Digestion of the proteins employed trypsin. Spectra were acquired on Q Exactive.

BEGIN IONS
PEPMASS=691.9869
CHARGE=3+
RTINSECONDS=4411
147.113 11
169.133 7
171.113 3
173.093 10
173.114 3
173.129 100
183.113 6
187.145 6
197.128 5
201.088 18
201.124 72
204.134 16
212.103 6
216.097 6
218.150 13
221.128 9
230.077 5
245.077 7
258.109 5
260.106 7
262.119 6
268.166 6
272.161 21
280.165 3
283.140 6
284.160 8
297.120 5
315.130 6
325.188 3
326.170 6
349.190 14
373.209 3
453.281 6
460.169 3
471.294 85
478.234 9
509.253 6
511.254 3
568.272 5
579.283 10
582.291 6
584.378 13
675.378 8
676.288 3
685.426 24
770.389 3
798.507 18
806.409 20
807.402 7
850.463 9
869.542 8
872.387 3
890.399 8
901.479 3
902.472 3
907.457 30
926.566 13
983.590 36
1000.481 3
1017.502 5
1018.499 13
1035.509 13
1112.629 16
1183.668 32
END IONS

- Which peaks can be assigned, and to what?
  147.113 (y1), 173.129 (a2), 183.113 (b2-18), 201.124 (b2), 216.097 (int(NT)), 218.150 (y2), 230.077 (int(ND)), 245.077 (int(DE)), 260.106 (int(MQ)), 262.119 (int(FN)), 284.160 (b3-18), 349.190 (y3), 460.169 (int(NDET)), 478.234 (y4), 509.253 (y9-18^2), 579.283 (y5), 806.409 (y7), 890.399 (b8-18), 907.457 (y8), 1017.502 (y9-18), 1018.499 (y9-17), 1035.509 (y9)

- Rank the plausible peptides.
  ISTFNDETMQTLNTEMAK, probability 0.99
Apparently also in the isolation window: TVAEGGALTLPGIGK, charge 2, m/z 692.40; its peaks: 204.134 (y2), 272.161 (b3), 471.294 (y5), 584.378 (y6), 685.426 (y7), 798.507 (y8), 869.542 (y9), 926.566 (y10), 983.590 (y11), 1112.629 (y12), 1183.668 (y13)